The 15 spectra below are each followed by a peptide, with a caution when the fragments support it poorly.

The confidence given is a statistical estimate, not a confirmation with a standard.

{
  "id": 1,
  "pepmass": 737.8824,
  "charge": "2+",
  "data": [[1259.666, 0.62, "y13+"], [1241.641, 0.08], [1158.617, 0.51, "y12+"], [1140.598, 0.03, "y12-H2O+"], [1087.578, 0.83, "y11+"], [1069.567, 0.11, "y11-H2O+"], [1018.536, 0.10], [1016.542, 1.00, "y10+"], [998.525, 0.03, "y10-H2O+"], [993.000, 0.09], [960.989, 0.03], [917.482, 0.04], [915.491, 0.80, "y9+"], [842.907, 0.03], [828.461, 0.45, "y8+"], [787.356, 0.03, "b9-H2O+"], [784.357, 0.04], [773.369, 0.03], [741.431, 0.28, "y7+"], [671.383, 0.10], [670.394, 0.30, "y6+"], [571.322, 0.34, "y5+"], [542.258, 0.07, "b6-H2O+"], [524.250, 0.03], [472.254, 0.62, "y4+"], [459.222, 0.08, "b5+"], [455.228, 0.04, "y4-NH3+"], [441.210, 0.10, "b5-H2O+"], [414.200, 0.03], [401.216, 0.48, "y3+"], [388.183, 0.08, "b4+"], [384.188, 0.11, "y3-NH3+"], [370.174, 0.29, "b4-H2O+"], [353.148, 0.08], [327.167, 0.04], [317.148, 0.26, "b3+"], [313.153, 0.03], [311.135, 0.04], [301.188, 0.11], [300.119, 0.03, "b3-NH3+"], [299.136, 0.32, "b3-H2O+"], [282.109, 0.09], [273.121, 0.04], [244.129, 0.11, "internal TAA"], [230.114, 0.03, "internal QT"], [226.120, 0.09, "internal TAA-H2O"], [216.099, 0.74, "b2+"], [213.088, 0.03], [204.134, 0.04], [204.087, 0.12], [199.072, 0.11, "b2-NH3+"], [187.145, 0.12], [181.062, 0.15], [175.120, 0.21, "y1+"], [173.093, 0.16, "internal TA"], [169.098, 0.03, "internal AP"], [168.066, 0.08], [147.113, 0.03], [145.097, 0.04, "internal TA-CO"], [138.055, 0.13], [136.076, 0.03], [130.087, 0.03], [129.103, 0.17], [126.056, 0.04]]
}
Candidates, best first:
- SQTAATSSAVVAPER | 99%
Taxon: Arabidopsis thaliana
Termini: one end was not made by the enzyme

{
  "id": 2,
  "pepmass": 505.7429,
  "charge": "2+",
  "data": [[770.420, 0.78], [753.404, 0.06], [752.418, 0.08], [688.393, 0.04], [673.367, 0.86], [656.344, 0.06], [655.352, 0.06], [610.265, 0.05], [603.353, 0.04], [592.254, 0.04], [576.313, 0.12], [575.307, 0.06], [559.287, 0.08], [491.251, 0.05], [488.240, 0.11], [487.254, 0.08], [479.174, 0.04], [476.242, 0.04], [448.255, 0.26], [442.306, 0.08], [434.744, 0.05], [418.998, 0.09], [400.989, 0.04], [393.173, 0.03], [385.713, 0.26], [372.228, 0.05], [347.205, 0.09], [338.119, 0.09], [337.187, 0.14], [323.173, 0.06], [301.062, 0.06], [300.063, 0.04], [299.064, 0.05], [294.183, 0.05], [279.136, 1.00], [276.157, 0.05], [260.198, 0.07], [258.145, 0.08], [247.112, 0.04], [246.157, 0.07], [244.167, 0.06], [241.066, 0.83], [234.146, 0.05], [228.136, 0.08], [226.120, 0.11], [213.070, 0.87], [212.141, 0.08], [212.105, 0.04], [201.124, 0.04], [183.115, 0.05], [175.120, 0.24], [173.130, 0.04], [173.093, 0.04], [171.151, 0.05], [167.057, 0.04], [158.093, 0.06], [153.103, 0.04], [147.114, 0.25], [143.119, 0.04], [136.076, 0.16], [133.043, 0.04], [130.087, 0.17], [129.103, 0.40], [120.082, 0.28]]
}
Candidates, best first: unassigned

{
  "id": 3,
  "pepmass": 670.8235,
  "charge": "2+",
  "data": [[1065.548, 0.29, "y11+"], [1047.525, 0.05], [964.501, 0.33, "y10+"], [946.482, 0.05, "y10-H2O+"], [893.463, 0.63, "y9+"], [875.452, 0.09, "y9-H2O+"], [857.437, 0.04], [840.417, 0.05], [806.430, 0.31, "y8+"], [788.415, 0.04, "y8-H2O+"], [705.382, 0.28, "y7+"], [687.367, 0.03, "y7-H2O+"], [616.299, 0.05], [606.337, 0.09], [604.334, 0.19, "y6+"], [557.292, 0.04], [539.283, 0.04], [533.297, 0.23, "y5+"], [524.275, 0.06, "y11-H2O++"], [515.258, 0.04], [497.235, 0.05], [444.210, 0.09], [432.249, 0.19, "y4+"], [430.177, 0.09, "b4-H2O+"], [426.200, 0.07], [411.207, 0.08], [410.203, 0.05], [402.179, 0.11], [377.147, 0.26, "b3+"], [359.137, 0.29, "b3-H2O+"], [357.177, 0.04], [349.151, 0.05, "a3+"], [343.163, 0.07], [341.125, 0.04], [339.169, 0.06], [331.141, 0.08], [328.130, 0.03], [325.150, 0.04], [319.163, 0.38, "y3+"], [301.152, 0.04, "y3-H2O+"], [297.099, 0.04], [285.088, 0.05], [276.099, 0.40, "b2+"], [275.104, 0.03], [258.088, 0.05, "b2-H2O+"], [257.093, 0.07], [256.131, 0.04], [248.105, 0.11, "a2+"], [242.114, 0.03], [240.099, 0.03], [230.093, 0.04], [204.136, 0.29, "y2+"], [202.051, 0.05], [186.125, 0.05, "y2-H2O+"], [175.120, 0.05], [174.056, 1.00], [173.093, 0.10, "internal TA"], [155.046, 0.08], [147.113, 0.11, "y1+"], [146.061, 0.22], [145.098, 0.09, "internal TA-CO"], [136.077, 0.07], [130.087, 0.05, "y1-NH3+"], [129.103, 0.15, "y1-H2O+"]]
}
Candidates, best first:
- GW(diox)TASTTATIDGK | 90%

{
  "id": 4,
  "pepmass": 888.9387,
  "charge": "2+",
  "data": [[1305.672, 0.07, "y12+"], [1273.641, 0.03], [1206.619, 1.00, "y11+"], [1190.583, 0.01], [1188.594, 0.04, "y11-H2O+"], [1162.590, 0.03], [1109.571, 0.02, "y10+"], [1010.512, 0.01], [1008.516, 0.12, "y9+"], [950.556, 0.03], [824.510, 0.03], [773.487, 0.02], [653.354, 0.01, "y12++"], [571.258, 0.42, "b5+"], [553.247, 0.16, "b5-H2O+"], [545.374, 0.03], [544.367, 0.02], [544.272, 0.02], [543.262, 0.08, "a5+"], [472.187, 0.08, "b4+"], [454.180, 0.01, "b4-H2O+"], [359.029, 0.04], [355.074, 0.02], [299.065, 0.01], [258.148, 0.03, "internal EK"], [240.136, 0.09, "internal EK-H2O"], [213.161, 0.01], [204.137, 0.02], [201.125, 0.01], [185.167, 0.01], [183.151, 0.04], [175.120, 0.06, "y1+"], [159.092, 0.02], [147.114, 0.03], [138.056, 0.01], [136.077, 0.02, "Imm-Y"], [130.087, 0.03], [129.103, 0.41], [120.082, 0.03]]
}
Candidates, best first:
- C(pyrocam)AEKVPTPTNSYTGIR | 35%

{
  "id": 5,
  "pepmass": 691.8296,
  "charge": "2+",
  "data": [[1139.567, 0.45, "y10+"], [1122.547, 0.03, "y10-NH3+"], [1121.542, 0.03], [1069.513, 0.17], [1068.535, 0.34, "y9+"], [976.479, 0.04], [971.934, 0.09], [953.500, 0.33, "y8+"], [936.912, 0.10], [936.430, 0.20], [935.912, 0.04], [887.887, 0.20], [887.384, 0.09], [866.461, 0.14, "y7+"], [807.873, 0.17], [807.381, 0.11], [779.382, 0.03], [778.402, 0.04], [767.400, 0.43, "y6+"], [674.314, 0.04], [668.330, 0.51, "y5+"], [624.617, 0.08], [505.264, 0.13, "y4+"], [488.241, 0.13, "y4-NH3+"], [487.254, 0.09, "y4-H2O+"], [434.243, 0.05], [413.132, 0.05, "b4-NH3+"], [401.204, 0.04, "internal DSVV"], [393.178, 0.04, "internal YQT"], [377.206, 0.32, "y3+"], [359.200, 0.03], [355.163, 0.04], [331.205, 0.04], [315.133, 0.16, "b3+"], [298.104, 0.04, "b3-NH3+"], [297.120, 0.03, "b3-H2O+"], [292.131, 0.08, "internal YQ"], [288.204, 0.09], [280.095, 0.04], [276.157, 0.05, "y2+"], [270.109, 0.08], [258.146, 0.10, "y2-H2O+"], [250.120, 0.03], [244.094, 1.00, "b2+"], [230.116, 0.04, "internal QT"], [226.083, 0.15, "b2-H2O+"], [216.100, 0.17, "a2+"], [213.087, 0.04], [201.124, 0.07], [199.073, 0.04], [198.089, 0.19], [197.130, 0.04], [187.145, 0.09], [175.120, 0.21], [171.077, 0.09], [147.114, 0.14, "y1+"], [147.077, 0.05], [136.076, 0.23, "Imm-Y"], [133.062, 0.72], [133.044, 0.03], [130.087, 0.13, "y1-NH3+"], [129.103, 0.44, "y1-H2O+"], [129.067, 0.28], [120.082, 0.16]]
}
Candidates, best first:
- N(deam)QADSVVYQTEK | 85%
- NQ(deam)ADSVVYQTEK | 10%
The doubt is over which residue is modified.

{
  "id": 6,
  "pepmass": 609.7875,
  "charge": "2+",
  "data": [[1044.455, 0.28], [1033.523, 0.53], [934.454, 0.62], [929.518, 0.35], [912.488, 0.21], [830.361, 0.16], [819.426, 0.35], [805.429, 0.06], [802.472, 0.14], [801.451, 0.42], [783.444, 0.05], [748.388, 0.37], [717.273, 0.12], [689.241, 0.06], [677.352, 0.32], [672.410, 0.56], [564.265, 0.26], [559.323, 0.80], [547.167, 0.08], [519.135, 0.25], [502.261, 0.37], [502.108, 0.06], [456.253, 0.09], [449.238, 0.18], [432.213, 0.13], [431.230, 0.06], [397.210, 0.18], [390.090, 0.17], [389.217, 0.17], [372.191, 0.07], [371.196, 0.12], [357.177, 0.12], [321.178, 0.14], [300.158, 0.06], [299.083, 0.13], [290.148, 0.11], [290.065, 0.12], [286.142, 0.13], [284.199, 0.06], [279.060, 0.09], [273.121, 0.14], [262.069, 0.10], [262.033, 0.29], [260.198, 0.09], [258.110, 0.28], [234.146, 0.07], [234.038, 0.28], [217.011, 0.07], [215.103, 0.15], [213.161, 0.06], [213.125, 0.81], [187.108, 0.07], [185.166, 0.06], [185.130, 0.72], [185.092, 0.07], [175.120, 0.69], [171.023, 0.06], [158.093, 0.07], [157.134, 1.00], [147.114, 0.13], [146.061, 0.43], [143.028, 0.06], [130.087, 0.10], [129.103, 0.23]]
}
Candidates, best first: no confident match

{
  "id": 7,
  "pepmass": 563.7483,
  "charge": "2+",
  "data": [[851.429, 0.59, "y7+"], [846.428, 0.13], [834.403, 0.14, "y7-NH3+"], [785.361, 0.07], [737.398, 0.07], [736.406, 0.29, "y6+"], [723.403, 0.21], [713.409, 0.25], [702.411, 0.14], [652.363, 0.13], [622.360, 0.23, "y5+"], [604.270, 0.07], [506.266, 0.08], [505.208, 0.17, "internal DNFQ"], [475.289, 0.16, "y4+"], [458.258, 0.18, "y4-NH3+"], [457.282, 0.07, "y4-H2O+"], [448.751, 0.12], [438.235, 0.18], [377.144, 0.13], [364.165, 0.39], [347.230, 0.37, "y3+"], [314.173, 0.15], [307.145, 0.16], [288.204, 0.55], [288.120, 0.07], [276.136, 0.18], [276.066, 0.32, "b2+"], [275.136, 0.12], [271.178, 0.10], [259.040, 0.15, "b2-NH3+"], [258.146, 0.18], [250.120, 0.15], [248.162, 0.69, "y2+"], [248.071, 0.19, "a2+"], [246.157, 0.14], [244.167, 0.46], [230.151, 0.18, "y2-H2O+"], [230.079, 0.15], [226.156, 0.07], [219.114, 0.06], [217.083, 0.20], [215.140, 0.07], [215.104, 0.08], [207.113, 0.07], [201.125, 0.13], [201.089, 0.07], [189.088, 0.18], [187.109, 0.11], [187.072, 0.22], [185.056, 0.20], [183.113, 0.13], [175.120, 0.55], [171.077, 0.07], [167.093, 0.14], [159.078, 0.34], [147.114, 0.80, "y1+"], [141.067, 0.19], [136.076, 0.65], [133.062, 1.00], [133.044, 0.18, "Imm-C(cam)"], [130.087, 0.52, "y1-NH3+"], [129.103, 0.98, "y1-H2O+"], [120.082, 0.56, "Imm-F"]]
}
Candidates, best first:
- N(deam)C(cam)DNFQVTK | 99%

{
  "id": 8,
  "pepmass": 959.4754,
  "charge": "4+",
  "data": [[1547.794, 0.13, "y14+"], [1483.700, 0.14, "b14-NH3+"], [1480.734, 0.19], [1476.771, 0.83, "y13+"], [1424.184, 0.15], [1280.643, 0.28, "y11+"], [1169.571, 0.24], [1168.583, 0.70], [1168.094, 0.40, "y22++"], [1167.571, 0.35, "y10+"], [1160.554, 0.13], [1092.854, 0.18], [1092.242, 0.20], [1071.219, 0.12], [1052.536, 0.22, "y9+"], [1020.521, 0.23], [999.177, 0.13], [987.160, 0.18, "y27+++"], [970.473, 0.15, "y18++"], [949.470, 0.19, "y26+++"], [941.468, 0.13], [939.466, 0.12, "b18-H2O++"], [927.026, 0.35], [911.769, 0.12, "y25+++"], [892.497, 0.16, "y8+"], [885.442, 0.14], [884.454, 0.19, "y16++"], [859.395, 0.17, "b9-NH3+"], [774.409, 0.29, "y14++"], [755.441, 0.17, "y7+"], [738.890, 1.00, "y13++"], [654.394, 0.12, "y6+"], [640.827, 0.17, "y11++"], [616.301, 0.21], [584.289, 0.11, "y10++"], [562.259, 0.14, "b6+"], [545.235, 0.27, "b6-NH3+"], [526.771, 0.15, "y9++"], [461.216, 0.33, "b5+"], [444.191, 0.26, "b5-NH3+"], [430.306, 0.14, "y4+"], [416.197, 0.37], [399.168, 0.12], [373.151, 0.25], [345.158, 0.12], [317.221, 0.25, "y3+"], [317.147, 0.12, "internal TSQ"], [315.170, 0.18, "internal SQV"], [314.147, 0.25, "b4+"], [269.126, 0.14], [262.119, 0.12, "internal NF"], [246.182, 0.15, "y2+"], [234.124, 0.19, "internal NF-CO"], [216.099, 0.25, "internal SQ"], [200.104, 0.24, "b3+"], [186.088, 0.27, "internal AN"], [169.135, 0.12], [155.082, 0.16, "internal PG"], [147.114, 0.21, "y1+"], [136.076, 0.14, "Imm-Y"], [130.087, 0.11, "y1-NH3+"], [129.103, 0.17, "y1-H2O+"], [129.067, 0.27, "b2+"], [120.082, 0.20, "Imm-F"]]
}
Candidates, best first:
- GAANFTSQVIIM(ox)NHPGQIGN(deam)GYAPVLDC(cam)HTSHIAVK | 90%

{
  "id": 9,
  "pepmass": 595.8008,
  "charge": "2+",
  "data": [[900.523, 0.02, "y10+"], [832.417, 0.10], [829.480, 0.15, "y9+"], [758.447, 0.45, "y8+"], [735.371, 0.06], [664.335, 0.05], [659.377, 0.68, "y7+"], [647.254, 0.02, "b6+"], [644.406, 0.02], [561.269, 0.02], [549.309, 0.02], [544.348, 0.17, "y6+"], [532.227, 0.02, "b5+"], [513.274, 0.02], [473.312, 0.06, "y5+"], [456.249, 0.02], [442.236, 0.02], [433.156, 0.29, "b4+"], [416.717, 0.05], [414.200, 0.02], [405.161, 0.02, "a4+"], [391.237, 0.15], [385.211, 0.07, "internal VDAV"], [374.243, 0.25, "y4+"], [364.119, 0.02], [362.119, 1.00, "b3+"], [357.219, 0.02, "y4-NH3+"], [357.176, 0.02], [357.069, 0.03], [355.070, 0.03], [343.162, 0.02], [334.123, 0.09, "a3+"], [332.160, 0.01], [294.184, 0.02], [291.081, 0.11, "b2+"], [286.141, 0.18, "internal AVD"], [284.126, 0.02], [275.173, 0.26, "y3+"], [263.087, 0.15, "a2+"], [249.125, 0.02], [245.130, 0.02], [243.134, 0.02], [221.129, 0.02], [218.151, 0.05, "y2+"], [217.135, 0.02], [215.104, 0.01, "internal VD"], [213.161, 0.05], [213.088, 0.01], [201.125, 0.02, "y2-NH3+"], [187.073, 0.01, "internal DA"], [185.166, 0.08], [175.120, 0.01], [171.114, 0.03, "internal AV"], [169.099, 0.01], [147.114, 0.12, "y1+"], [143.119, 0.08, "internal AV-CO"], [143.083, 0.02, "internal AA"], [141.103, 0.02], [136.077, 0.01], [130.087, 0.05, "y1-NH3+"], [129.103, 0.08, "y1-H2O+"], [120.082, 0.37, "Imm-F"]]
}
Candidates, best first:
- C(pyrocam)FAAVDAVVGAK | 75%

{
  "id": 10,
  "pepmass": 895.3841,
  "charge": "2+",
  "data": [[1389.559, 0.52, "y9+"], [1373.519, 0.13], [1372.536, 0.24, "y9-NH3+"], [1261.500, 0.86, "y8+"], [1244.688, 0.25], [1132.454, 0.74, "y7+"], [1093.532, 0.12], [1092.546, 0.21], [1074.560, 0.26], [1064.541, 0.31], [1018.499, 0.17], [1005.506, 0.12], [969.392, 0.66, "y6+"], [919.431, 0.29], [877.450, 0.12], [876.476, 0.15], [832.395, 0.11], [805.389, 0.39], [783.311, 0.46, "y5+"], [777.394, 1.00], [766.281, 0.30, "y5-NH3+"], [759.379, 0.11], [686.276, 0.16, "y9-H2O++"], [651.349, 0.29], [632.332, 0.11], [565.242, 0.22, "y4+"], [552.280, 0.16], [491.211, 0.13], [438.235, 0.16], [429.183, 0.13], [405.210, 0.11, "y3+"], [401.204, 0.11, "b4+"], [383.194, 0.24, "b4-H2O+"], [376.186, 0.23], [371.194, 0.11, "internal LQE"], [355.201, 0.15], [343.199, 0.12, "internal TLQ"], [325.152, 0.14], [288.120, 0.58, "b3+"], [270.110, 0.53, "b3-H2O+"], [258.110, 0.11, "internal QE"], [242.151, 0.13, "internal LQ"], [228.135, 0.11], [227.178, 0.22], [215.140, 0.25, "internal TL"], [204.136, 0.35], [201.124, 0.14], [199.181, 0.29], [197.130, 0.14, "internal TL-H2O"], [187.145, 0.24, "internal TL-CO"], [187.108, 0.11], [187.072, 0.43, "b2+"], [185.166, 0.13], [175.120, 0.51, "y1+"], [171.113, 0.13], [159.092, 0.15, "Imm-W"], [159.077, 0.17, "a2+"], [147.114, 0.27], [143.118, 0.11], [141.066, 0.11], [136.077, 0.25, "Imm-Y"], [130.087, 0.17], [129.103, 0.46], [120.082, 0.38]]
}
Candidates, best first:
- GETLQEYWW(diox)C(cam)TER | 90%

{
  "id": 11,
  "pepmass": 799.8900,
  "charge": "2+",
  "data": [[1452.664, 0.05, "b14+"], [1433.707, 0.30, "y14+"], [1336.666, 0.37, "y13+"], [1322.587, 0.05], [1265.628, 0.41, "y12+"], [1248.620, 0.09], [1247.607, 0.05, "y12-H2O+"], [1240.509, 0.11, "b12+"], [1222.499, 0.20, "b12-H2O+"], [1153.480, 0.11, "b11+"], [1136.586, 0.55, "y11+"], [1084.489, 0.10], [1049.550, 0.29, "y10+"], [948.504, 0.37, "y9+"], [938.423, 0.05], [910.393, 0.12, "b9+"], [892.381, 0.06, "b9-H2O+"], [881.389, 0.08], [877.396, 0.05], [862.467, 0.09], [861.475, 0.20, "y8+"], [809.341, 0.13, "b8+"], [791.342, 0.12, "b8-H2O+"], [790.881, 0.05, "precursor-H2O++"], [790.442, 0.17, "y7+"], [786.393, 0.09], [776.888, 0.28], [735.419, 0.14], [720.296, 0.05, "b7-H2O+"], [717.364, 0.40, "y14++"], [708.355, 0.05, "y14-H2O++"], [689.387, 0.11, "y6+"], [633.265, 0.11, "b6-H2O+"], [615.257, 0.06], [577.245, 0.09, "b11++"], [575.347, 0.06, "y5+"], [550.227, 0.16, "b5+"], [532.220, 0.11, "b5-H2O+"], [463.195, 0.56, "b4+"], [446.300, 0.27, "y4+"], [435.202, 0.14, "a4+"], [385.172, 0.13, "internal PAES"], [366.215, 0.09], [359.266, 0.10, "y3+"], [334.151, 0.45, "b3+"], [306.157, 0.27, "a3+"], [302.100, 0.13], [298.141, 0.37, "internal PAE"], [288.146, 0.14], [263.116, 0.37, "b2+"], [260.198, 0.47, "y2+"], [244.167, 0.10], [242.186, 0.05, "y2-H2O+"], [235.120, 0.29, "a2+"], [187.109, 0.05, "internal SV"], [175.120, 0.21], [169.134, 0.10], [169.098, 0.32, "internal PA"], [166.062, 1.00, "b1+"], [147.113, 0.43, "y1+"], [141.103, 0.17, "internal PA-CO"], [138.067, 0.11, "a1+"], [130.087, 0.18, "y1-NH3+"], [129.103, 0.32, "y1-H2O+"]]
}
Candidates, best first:
- (fo)-HPAESTSATNESVLK | 85%

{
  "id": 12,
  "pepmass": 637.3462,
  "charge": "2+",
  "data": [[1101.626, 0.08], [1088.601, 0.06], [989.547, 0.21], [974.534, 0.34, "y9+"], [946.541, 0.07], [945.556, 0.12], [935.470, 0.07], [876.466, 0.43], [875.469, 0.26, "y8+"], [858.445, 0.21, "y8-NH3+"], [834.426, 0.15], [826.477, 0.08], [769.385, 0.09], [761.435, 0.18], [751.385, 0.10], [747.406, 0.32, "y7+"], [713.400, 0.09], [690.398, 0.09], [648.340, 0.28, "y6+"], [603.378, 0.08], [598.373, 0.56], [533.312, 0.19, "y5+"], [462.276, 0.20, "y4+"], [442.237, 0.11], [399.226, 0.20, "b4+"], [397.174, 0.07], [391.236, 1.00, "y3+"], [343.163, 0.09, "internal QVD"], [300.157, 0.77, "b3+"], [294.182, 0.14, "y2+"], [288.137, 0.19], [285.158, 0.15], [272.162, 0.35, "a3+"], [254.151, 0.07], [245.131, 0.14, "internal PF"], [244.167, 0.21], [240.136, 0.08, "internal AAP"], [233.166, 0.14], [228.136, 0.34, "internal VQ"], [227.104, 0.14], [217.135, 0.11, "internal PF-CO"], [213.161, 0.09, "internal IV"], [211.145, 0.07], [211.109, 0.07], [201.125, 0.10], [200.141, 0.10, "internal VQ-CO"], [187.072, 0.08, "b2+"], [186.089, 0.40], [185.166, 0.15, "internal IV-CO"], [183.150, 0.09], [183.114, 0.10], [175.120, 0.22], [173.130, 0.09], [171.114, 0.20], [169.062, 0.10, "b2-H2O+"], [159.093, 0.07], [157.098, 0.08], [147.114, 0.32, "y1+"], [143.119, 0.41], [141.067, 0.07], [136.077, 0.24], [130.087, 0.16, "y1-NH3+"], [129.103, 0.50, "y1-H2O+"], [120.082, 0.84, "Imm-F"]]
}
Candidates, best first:
- (fo)-SAIVQVDAAPFK | 70%
- S(fo)AIVQVDAAPFK | 20%
The doubt is over which residue is modified.

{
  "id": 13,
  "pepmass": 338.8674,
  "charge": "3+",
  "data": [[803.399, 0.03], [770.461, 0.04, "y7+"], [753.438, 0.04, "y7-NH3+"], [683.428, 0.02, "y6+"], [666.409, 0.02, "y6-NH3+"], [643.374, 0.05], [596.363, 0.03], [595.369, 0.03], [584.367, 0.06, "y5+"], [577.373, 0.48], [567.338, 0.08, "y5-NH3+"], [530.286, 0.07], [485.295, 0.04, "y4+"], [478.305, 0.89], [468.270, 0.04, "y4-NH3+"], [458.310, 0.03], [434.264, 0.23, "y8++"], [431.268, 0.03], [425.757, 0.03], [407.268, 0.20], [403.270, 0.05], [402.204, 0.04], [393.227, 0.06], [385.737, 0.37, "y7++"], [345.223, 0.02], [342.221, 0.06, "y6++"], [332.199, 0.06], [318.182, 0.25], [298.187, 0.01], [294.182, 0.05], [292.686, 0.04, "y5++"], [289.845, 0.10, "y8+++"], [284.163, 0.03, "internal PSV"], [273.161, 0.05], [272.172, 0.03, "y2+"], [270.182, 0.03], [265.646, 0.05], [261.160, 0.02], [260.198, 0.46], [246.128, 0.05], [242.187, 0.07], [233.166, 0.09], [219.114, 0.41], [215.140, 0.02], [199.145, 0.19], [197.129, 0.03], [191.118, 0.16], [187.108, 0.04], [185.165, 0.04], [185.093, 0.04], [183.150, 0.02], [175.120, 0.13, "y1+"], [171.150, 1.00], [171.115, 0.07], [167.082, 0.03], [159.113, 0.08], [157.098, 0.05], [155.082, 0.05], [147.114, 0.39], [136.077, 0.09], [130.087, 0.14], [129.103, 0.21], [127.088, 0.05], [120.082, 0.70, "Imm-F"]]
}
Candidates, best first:
- FPSVVGRPR | 99%
Termini: one end was not made by the enzyme

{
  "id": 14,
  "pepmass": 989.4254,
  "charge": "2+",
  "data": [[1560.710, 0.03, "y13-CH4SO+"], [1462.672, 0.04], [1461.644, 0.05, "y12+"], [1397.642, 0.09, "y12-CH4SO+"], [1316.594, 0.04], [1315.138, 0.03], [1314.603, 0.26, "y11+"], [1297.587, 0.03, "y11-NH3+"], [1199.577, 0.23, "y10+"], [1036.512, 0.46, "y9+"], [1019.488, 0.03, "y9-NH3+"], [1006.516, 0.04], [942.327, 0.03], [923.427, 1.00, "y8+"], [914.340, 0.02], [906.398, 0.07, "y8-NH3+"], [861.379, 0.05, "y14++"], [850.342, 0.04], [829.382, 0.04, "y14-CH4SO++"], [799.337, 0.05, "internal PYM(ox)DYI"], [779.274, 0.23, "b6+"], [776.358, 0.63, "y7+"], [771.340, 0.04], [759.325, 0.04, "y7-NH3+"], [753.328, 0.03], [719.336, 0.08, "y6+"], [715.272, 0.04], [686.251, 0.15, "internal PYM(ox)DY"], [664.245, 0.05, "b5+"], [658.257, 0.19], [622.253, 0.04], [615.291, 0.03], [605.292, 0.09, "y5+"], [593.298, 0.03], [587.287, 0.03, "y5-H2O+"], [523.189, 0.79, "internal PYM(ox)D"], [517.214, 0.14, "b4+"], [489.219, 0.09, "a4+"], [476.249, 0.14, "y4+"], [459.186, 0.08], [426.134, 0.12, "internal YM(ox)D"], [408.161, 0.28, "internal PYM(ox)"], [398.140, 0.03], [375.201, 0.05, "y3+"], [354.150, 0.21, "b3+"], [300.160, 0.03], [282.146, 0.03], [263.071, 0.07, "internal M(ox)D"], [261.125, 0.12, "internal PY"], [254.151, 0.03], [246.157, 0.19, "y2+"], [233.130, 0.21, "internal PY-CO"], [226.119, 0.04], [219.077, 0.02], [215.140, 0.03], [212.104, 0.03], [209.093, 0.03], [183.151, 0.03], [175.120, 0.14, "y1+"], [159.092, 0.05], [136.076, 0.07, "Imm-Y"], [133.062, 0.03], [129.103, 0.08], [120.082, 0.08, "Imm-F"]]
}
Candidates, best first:
- C(pyrocam)LPYM(ox)DYIFGNETEAR | 75%

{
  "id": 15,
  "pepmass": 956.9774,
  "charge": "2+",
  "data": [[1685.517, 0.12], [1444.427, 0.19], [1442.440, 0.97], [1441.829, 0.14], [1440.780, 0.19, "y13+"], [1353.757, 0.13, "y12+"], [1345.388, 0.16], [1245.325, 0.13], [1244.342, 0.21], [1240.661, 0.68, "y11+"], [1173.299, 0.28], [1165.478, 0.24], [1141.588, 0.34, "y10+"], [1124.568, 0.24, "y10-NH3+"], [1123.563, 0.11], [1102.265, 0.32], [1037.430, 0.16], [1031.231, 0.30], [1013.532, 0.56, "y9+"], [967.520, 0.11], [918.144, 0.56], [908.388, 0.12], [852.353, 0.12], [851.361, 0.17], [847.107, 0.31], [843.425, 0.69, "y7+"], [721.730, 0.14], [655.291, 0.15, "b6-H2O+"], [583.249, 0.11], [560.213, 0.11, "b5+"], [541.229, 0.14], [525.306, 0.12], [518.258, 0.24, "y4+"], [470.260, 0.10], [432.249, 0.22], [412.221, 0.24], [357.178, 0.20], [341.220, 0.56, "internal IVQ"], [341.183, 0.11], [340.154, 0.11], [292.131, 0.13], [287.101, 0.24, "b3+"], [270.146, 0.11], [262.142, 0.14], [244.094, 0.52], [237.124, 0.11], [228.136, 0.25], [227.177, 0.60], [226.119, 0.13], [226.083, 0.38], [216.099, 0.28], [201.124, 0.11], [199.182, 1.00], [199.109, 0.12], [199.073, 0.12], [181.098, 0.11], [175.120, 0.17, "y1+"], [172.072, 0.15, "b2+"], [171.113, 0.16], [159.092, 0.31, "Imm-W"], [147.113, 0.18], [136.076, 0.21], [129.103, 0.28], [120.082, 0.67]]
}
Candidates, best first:
- NGDWSIVQGLPIDEVS(fo)R | 85%

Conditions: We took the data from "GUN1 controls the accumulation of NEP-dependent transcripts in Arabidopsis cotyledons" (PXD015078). organism=Arabidopsis thaliana. Enzyme: trypsin. Measured on Q Exactive.